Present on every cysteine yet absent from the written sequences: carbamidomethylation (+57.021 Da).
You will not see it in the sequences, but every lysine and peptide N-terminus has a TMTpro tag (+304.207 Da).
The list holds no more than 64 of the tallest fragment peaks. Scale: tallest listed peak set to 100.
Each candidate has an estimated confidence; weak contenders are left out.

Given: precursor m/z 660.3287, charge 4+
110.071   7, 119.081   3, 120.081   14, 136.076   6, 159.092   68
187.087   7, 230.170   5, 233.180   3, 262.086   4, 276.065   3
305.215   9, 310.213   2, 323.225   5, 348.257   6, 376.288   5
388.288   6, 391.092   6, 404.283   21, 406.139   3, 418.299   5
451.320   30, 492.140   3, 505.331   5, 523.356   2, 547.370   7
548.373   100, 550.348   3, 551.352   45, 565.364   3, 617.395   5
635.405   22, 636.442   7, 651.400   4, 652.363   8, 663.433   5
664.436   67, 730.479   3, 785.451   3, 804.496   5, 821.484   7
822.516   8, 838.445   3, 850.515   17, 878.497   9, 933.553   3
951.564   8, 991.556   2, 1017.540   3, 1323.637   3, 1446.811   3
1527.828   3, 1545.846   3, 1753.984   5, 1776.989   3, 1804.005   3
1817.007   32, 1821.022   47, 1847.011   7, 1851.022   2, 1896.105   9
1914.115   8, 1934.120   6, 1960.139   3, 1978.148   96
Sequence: VFIWTCDDASGNM[Oxidation]WSPK (0.99)
Chemical formula: C106[13C]14H178N24[15N]4O34S2; Calculated monoisotopic mass: 2637.2853 Da; Precursor mass error: +0.2 ppm; Share of listed intensity explained: 57%; Bonds covered: 9 of 16; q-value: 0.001; Protein's organism: Rattus norvegicus
Marked peaks: F immonium 120.081, W immonium 159.092, TC internal 262.086, CD internal 276.065, tag ion 305.215, a1 376.288, CDD internal 391.092, b1 404.283, SGNM[Oxidation] internal 406.139, y1 451.320, TCDD internal 492.140, a2 523.356, y2 548.373, b2 551.352, y3-H2O 617.395, y3 635.405, a3 636.442, b3 664.436, y4 821.484, a4 822.516, b4 850.515, b5-H2O 933.553, b5 951.564, b8-H2O 1323.637

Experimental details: Source organism: Rattus norvegicus. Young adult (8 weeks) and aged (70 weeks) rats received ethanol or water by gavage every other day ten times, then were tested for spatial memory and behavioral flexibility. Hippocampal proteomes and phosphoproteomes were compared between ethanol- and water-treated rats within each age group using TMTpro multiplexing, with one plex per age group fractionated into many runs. Digested with trypsin. What were the spectra measured on? Q Exactive HF.